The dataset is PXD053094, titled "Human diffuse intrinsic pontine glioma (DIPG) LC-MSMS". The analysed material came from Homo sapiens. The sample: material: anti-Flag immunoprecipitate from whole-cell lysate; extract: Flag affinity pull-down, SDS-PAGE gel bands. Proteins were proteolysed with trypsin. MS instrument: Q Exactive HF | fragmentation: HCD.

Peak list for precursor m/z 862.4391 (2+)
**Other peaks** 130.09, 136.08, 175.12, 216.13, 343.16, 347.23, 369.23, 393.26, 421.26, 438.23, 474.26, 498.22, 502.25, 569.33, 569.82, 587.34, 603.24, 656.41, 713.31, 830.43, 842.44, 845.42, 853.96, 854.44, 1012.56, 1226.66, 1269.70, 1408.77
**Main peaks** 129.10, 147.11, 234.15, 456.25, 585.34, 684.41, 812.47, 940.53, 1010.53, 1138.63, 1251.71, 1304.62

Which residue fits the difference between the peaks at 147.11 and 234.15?
The step is 87.04; serine (S) has residue mass 87.03 and matches it.

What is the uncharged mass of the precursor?
(m/z − 1.00728) × 2 = 1722.864 Da.

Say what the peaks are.
234.15: y2, 129.10: y1-H2O, 684.41: b6, 147.11: y1, 585.34: b5, 812.47: b7, 940.53: b8, 347.23: y3, 130.09: y1-NH3, 1226.66: b11, 656.41: a6, 216.13: y2-H2O, 498.22: y4, 713.31: y6

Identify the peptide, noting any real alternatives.
SRDLLVQQASQC[Trioxidation]LSK (confidence 90%)

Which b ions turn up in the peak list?
b5, b6, b7, b8 and b11.

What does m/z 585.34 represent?
Identity of m/z 585.34: b5 - the first 5 residues (SRDLL), charge 1+.